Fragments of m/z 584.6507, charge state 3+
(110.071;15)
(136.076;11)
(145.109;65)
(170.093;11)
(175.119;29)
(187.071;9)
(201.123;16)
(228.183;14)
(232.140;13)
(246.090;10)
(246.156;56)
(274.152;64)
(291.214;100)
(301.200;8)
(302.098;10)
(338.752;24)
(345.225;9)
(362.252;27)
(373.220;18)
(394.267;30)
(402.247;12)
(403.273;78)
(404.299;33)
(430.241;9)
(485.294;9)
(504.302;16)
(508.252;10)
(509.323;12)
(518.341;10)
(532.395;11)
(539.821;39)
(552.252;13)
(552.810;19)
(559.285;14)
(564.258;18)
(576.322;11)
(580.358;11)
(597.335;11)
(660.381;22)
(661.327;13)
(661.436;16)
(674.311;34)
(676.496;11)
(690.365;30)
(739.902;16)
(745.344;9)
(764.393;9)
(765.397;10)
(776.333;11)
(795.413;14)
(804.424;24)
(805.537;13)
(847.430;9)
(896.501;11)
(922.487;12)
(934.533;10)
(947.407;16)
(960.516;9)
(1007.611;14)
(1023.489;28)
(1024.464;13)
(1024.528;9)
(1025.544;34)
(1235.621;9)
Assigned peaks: 291.21 = y1, 404.30 = y2, 676.50 = y3, 338.75 = y3^2+, 805.54 = y4, 403.27 = y4^2+, 504.30 = y6^2+, 539.82 = y7^2+, 597.34 = y8^2+, 690.37 = y10^2+, 739.90 = y11^2+, 274.15 = b1, 373.22 = b2, 430.24 = b3, 559.29 = b4, 674.31 = b5, 745.34 = b6, 947.41 = b8, 394.27 = y4-H2O^2+, 246.16 = a1, 345.23 = a2, 402.25 = a3, 187.07 = internal-GE, 302.10 = internal-GED, 145.11 = intact tag
Best match: (itraq4)-EVGEDASDEK(itraq4)LK(itraq4)
Assignment confidence: 99%
Modified residues: an iTRAQ 4-plex tag on the N-terminus, an iTRAQ 4-plex tag on K10 and an iTRAQ 4-plex tag on K12 | Formula: C66[13C]9H126N17[15N]3O27 | Matched intensity: 57% | Bond coverage: 10 of 11 | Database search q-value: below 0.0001 | Source protein: Citrate synthase (Csl, Q80X68) | Protein positions: 318-329 | Order not fixed by the main ion series: S7-D8

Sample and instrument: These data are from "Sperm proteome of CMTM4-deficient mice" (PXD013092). Organism: Mus musculus. Conditions of this sample: material: sperm; itraq mix: Cmtm4 knockout and wild type. Proteolysis: trypsin. The instrument used was Q Exactive.